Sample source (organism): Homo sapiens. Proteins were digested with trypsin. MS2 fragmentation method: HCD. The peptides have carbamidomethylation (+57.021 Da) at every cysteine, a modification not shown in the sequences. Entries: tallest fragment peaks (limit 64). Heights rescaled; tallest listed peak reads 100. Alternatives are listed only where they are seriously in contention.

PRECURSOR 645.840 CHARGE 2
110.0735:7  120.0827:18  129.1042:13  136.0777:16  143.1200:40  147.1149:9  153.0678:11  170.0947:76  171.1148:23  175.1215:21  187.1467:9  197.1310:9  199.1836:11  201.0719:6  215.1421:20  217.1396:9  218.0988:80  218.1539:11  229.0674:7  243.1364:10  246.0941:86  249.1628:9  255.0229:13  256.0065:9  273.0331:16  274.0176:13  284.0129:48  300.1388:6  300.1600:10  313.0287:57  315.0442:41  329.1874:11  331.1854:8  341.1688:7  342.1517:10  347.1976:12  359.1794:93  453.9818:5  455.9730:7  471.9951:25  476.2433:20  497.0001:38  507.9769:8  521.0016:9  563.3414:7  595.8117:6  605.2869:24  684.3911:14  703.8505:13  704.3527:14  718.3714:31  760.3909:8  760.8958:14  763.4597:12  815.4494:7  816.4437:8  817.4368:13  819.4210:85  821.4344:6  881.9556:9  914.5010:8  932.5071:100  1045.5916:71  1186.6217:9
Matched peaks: y1 +K at 147.1149 | y2 +A at 218.1539 | y3 +E at 347.1976 | y4 +Q[Deamidated] at 476.2433 | y5 +E at 605.2869 | y6 +L at 718.3714 | y7 +T at 819.4210 | y8 +L at 932.5071 | y9 +L at 1045.5916 | b2 +NM at 246.0941 | b3 +L at 359.1794 | b7 at 815.4494 | y1-H2O at 129.1042 | y3-H2O at 329.1874 | y8-H2O at 914.5010 | b2-NH3 at 229.0674 | b3-H2O at 341.1688 | b3-NH3 at 342.1517 | a2 at 218.0988 | a3 at 331.1854 | int. LT-CO at 187.1467 | int. LT-H2O at 197.1310 | int. LT at 215.1421 | int. LE at 243.1364
Call: NMLLTLEQ[Deamidated]EAK (confidence 0.99)
Chemical formula: C55H95N13O20S; Intensity explained: 52%; Backbone bonds with an ion: 9 of 10; Source protein: Large ribosomal subunit protein uL29m (MRPL47, Q9HD33); Organism: Homo sapiens; Residues whose order the peaks leave open: N1-M2